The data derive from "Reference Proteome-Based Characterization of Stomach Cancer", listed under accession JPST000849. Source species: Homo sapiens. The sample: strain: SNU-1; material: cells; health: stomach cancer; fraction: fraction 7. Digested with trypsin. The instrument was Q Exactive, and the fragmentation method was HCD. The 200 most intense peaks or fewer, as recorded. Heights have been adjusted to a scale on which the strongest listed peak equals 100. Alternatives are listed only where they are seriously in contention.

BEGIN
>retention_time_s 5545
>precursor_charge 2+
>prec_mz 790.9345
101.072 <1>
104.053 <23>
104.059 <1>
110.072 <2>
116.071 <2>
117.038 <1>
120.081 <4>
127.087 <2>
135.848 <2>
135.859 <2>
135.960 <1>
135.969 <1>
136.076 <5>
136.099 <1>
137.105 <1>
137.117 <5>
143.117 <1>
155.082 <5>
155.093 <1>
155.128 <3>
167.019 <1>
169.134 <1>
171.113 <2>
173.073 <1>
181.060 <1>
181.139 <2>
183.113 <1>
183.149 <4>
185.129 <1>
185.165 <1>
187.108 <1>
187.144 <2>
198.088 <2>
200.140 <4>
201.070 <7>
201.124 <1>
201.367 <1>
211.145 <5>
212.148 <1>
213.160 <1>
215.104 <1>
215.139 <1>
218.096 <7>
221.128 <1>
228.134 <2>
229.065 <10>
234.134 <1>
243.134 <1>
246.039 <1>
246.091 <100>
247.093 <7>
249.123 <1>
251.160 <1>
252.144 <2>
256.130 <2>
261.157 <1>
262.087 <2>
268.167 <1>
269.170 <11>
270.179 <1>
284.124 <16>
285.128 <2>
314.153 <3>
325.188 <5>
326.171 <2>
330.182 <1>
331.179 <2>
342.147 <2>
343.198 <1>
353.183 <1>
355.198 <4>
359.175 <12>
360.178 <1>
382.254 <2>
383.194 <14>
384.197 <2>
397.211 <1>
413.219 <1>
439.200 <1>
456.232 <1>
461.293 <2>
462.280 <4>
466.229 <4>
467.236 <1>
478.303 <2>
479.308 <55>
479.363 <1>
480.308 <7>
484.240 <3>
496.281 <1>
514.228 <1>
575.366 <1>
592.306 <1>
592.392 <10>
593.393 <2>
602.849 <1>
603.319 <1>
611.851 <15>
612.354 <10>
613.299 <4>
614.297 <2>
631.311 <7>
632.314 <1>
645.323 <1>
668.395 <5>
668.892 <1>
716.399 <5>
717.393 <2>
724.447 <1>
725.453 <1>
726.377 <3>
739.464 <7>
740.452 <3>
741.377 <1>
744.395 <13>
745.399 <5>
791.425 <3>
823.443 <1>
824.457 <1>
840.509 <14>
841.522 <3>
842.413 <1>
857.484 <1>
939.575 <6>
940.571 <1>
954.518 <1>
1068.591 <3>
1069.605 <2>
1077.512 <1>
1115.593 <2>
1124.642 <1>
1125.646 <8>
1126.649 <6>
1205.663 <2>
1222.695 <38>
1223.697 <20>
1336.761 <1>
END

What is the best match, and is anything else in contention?
MNLPGEVTFLPLNK(+8) (confidence 99%)

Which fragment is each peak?
104.05 -> imm. M | 120.08 -> imm. F | 127.09 -> PG-CO internal | 137.12 -> y1-H2O | 155.08 -> PG internal | 155.13 -> y1 | 183.11 -> VT-H2O internal | 183.15 -> LP-CO internal | 200.14 -> NL-CO internal | 201.12 -> VT internal | 211.15 -> LP internal | 212.15 -> LP internal+i | 218.10 -> a2 | 221.13 -> TF-CO internal | 228.13 -> NL internal | 229.07 -> b2-NH3 | 246.09 -> b2 | 247.09 -> b2+i | 249.12 -> TF internal | 251.16 -> y2-H2O | 252.14 -> y2-NH3 | 268.17 -> LPG internal | 269.17 -> y2 | 284.12 -> PGE internal | 285.13 -> PGE internal+i | 325.19 -> NLP internal | 331.18 -> a3 | 342.15 -> b3-NH3 | 359.18 -> b3 | 360.18 -> b3+i | 382.25 -> y3 | 383.19 -> PGEV internal | 384.20 -> PGEV internal+i | 397.21 -> LPGE internal | 439.20 -> b4-NH3 | 456.23 -> b4 | 462.28 -> y4-NH3 | 479.31 -> y4 | 480.31 -> y4+i | 484.24 -> PGEVT internal | 575.37 -> y5-NH3 | 592.39 -> y5 | 593.39 -> y5+i | 602.85 -> y11-H2O^2 | 611.85 -> y11^2 | 612.35 -> y11^2+i | 631.31 -> PGEVTF internal | 632.31 -> PGEVTF internal+i | 668.40 -> y12^2 | 668.89 -> y12^2+i | 739.46 -> y6 | 840.51 -> y7 | 842.41 -> b8 | 939.58 -> y8 | 940.57 -> y8+i | 1125.65 -> y10 | 1126.65 -> y10+i | 1205.66 -> y11-NH3 | 1222.70 -> y11 | 1223.70 -> y11+i

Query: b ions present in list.
b2, b3, b4 and b8.

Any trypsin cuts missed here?
Missed cleavages: none.

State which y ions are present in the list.
y1, y2, y3, y4, y5, y6, y7, y8, y10, y11 and y12.